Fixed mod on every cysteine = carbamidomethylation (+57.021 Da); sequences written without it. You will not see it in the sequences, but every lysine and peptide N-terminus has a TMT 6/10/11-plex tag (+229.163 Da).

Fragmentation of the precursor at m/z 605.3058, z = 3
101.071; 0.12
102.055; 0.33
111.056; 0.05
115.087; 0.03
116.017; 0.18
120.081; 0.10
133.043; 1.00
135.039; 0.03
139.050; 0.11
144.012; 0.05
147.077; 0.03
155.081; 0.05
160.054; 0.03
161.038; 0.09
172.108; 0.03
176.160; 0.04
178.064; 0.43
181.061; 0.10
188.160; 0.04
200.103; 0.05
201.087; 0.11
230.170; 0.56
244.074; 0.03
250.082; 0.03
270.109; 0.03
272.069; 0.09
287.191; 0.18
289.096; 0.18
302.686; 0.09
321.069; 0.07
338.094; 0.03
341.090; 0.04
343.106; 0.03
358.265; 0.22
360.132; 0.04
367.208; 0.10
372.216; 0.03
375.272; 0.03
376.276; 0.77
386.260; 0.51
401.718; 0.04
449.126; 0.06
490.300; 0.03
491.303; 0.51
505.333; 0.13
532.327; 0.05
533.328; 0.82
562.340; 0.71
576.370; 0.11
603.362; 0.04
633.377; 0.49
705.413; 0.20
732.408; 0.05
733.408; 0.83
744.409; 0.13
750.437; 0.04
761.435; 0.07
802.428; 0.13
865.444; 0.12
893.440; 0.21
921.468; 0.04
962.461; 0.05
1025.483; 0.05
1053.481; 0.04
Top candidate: GVFAECCQAADK (99%)
Modifications: only the fixed ones; Molecular formula: C71[13C]8H126N18[15N]2O24S2; Error: +2.8 ppm; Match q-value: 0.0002; Neutral mass: 1812.896 Da
What each peak is:
- 101.071: Imm-Q
- 102.055: Imm-E
- 120.081: Imm-F
- 133.043: Imm-C(cam)
- 172.108: QA-CO internal
- 200.103: QA internal
- 201.087: AE internal
- 230.170: cleaved tag
- 287.191: b1+
- 289.096: CQ internal
- 321.069: CC internal
- 358.265: a2+
- 360.132: CQA internal
- 372.216: y5-H2O++
- 376.276: y1+
- 386.260: b2+
- 449.126: CCQ internal
- 491.303: y2+
- 505.333: a3+
- 533.328: b3+
- 562.340: y3+
- 633.377: y4+
- 705.413: a5+
- 733.408: b5+
- 744.409: y5-NH3+
- 761.435: y5+
- 865.444: a6+
- 893.440: b6+
- 921.468: y6+

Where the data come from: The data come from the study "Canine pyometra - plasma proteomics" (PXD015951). Source species: Canis lupus familiaris. Proteolysis was carried out with trypsin. The measurements were made on Q Exactive Plus.